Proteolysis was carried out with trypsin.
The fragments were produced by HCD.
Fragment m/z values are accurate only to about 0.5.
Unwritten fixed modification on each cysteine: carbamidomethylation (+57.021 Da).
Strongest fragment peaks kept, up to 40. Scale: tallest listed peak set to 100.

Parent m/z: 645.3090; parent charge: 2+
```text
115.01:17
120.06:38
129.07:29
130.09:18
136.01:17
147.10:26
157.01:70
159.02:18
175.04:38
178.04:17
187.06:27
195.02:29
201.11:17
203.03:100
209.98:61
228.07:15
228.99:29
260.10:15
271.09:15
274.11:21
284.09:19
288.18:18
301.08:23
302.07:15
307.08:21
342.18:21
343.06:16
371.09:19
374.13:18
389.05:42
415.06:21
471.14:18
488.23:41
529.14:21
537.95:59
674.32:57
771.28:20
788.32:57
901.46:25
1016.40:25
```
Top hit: SDADLNWNNLK
How sure: 99%
Modifications: none | Calculated mass: 1288.6048 Da | Precursor mass error: -1.0 ppm | Backbone bonds with an ion: 9 of 10 | Measured neutral mass: 1288.603 Da | Peptide ends: one end was not made by the enzyme | Residues the ladder does not order: S1-D2
Fragment assignments: {"203.03": "b2", "788.32": "y6", "674.32": "y5", "389.05": "b4", "488.23": "y4", "175.04": "a2", "129.07": "y1-H2O", "147.10": "y1", "901.46": "y7", "1016.40": "y8", "274.11": "b3", "371.09": "b4-H2O", "374.13": "y3", "471.14": "y4-NH3", "159.02": "immonium W", "260.10": "y2"}